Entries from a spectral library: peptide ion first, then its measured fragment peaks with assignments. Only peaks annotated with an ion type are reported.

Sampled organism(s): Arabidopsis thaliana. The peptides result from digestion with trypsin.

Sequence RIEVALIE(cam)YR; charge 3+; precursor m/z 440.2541
158.091;9 <y1-17>
175.118;32 <y1>
319.168;8 <y4^2>
321.155;7 <y2-17>
338.181;26 <y2>
399.234;38 <b3>
470.307;13 <a4>
498.302;45 <b4>
524.245;84 <y3>
541.345;27 <a5>
569.340;100 <b5>
637.329;87 <y4>
654.427;22 <a6>
682.423;54 <b6>
750.412;30 <y5>
795.509;7 <b7>
821.452;7 <y6>
Conf.: 90%

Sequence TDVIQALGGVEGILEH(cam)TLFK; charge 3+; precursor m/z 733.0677
189.086;17 <a2>
200.102;14 <internal QA>
217.081;79 <b2>
242.149;21 <internal IQ>
288.155;12 <a3>
294.181;17 <y2>
313.186;31 <internal IQA>
316.150;100 <b3>
429.234;13 <b4>
508.310;11 <y4>
700.382;10 <y12^2>
702.391;19 <y5>
728.892;41 <y13^2>
729.393;44 <y13^2 iso1>
785.433;33 <y14^2>
820.951;37 <y15^2>
821.452;51 <y15^2 iso1>
831.435;19 <y6>
875.975;17 <y16-18^2>
876.471;48 <y16-17^2>
884.980;29 <y16^2>
885.481;43 <y16^2 iso1>
941.522;17 <y17^2>
942.023;26 <y17^2 iso1>
944.517;31 <y7>
1114.619;32 <y9>
1243.661;33 <y10>
1456.769;24 <y13>
Conf.: 90%